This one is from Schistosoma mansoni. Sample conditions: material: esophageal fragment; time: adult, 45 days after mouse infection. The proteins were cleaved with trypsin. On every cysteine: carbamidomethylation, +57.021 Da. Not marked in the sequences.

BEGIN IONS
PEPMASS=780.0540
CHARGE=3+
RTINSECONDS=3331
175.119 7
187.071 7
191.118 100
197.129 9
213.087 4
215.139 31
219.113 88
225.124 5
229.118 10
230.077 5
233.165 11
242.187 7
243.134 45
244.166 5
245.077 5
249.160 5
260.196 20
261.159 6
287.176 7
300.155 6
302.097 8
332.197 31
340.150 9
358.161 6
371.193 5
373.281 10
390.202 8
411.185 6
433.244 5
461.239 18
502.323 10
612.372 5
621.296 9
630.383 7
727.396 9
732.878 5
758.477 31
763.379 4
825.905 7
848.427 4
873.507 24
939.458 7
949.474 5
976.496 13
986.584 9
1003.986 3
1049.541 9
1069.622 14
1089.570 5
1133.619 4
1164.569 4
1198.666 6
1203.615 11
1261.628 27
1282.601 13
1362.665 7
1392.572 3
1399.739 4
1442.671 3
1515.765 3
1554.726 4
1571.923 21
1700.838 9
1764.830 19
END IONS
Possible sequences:
1. AFLEIDADSNEM[+15.9949]IDKQELIK, 99%
Mods: oxidation on M12
Chemical formula: C101H164N24O37S
Explained intensity: 73%
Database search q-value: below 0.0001
Protein: Tegument antigen (A12, P14202)
Protein's organism: Schistosoma mansoni
Neutral mass: 2337.140 Da
Residues the ladder does not order: A1-F2, D6-E11, I19-K20
Ions assigned: a2 = 191.118; b2 = 219.113; internal-LE = 243.134; b3 = 332.197; internal-LE-28 = 215.139; y6 = 758.477; y7 = 873.507; y2 = 260.196; y15 = 1764.830; b4 = 461.239; y9-64 = 1069.622; internal-FL-28 = 233.165; y4 = 502.323; internal-ID = 229.118; y3 = 373.281; y8 = 986.584; y15-64 = 1700.838; internal-EID-18 = 340.150; internal-DAD = 302.097; internal-FLE = 390.202; y16^2 = 939.458; y5 = 630.383; internal-DA = 187.071; y2-18 = 242.187; internal-IDA = 300.155; internal-FL = 261.159; y10-64 = 1198.666; internal-EID = 358.161; y5-18 = 612.372; internal-LE-18 = 225.124; internal-QEL = 371.193; a4 = 433.244; y9 = 1133.619; y12-64 = 1399.739; y17^2 = 1003.986